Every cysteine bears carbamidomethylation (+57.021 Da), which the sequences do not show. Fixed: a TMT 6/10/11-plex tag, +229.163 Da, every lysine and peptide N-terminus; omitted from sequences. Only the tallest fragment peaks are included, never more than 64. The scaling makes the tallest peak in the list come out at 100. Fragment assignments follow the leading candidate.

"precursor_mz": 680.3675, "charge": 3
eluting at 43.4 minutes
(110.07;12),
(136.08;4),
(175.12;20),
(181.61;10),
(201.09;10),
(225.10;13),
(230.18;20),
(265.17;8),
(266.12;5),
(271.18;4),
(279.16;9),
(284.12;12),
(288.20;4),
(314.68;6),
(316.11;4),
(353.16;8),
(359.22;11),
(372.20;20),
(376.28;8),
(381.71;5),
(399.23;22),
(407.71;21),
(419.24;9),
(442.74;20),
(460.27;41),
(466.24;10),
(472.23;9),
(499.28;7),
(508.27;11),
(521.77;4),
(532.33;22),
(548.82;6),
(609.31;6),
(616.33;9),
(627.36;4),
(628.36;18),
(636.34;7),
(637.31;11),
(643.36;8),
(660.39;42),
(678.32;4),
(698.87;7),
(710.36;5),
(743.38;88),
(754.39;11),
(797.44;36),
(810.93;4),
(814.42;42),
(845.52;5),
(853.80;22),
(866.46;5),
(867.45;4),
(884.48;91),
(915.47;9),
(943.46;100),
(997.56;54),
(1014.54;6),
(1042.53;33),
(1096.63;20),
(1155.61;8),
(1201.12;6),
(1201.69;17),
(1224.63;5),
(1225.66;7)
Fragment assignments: 175.12 -> y1 +R, 288.20 -> y2 +L, 419.24 -> y3 +M, 532.33 -> y4 +L, 660.39 -> y5 +Q, 797.44 -> y6 +H, 399.23 -> y6²⁺, 884.48 -> y7 +S, 442.74 -> y7²⁺, 997.56 -> y8 +I, 499.28 -> y8²⁺, 1096.63 -> y9 +V, 548.82 -> y9²⁺, 1225.66 -> y10 +E, 628.36 -> b4, 743.38 -> b5 +D, 814.42 -> b6 +A, 943.46 -> b7 +E, 1042.53 -> b8 +V, 1155.61 -> b9 +I, 754.39 -> b12²⁺ +SHQ, 810.93 -> b13²⁺ +L, 271.18 -> y2-NH3, 643.36 -> y5-NH3, 866.46 -> y7-H2O, 867.45 -> y7-NH3, 1224.63 -> b10-H2O, 915.47 -> a7, 1014.54 -> a8, 201.09 -> int. AE, 225.10 -> int. SH, 266.12 -> int. HQ, 284.12 -> int. PAD, 316.11 -> int. DAE, 353.16 -> int. SHQ, 466.24 -> int. ISHQ, 110.07 -> imm H
Top hit: ETPADAEVISHQLMLR (0.99)
Molecular formula: C85[13C]4H148N23[15N]O28S
Precursor mass error: +4.2 ppm
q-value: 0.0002
Species: Escherichia coli
Measured neutral mass: 2038.081 Da

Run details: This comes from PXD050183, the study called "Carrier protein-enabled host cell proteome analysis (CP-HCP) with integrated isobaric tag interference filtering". The analysed material came from Escherichia coli. Experimental condition: strain: DH5-alpha; material: cell lysate digest; medium: LB broth. Enzymatic digestion was performed using trypsin. How were the spectra acquired? On Orbitrap Fusion, using HCD.